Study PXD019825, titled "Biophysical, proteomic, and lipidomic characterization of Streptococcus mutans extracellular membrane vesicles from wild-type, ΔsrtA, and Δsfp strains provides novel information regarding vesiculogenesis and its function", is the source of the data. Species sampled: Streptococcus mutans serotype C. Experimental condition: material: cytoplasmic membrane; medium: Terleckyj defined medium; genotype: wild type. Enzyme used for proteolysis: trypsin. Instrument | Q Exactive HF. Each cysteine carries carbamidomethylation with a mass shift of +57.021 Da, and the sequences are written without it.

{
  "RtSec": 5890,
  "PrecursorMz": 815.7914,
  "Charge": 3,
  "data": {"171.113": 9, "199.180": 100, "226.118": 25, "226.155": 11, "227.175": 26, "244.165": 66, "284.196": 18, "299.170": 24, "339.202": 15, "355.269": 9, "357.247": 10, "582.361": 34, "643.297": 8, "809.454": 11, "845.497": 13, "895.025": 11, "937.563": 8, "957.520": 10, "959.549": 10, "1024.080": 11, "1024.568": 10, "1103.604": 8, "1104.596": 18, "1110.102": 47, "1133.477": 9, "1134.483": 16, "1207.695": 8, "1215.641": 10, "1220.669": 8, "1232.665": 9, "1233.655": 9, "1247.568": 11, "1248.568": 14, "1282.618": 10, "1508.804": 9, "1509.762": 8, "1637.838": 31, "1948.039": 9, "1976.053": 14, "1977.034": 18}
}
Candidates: {"IIGDEEVITVRPADLIEPQLPK": "99%"}
Calculated mass: 2444.3526 Da | Error: -0.1 ppm | Protein match: Oxaloacetate decarboxylase subunit alpha (IGS65_003125, A0AAX1K426) | Position in protein: 391-412 | Organism: Streptococcus mutans | Residues whose order the peaks leave open: I8-R11, P12-D14, L15-E17, P18-Q19, P21-K22
Annotation:
- 244.165: y2
- 357.247: y3
- 582.361: y5
- 937.563: y8
- 1220.669: y11
- 845.497: y15 2+
- 895.025: y16 2+
- 959.549: y17 2+
- 1024.080: y18 2+
- 1110.102: y20 2+
- 227.175: b2
- 284.196: b3
- 1508.804: b14
- 226.155: y2-H2O
- 199.180: a2
- 171.113: int IG
- 226.118: int PQ
- 339.202: int PQL